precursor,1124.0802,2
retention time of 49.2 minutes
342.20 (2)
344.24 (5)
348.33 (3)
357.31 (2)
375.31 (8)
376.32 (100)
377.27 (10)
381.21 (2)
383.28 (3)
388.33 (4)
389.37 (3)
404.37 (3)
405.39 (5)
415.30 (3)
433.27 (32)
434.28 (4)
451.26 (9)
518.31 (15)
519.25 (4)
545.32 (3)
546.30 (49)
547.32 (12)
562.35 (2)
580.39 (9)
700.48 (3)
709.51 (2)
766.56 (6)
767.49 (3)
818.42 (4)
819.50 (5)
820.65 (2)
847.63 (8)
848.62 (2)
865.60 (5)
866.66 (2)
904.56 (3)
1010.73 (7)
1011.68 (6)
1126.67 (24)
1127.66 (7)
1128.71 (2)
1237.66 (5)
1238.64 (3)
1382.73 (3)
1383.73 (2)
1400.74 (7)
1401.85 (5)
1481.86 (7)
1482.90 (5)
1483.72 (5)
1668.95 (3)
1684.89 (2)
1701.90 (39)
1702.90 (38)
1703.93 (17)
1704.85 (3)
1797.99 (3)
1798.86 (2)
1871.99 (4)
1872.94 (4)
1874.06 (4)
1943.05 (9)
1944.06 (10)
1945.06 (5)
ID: (+304.21)-AGLPGFYDPC(+57.02)VGEEK(+304.21)
Certainty: 99%
Other contenders: nothing close
Calculated monoisotopic mass: 2246.1503 Da
Bonds covered: 11 of 14
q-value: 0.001
Measured neutral mass: 2246.146 Da
Order not fixed by the main ion series: P4-G5, D8-C10
Matched peaks: 451.26 y1 +K(+304.21); 580.39 y2 +E; 709.51 y3 +E; 766.56 y4 +G; 865.60 y5 +V; 1237.66 y8 +DPC(+57.02); 1400.74 y9 +Y; 1701.90 y12 +PGF; 1871.99 y14 +GL; 376.32 b1 +(+304.21)-A; 433.27 b2 +G; 546.30 b3 +L; 700.48 b5 +PG; 1010.73 b7 +FY; 1481.86 b11; 1684.89 y12-NH3; 1797.99 y13-NH3; 415.30 b2-H2O; 348.33 a1; 405.39 a2; 518.31 a3; 819.50 a6; 377.27 b1 13C; 547.32 b3 13C; 767.49 y4 13C; 866.66 y5 13C; 1238.64 y8 13C; 1401.85 y9 13C; 1482.90 b11 13C; 1702.90 y12 13C; 1798.86 y13-NH3 13C; 1872.94 y14 13C

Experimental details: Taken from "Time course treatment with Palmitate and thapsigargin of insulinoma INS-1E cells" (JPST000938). The biological source of the sample is Rattus rattus. Recorded for this sample: material: INS-1E insulinoma cells; strain: INS-1E. Peptides were produced with trypsin as the protease. The instrument in this experiment was LTQ Orbitrap Velos; ions were fragmented by CID. Fragment masses are of low resolution, good to about 0.5 m/z.